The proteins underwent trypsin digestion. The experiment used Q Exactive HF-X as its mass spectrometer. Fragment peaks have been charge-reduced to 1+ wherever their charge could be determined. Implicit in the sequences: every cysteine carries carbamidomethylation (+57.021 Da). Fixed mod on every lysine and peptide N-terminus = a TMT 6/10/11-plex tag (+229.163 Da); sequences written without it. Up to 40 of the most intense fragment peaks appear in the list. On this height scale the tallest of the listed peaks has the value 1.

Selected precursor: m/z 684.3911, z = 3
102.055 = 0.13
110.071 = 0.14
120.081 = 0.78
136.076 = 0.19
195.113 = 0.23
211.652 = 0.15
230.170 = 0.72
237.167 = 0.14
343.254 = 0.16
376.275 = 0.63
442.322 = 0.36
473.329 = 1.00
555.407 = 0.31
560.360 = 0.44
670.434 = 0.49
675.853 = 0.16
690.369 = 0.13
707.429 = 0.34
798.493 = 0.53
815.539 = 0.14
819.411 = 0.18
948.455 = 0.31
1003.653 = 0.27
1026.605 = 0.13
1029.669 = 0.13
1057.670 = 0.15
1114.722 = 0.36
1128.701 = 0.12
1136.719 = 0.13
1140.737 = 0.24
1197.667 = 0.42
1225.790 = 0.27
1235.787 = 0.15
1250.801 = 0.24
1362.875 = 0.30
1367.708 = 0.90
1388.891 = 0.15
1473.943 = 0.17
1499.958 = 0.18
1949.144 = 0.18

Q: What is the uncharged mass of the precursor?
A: The expression (m/z − 1.00728) × 3 evaluates to 2050.151 Da.

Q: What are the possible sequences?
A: LVIDQIDNGFFSPK
Est. probability: 0.99
Could also be: none

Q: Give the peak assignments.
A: Imm-F 120.081 | intact tag 230.170 | y(2)^2 237.167 | b(1) 343.254 | y(1) 376.275 | b(2) 442.322 | y(2) 473.329 | b(3) 555.407 | y(3) 560.360 | b(4) 670.434 | y(4) 707.429 | b(5) 798.493 | b(7) 1026.605 | b(9) 1197.667

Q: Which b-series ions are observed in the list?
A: b1, b2, b3, b4, b5, b7 and b9.

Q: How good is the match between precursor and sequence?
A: Since the calculated m/z is 684.3908, the error works out to +0.5 ppm.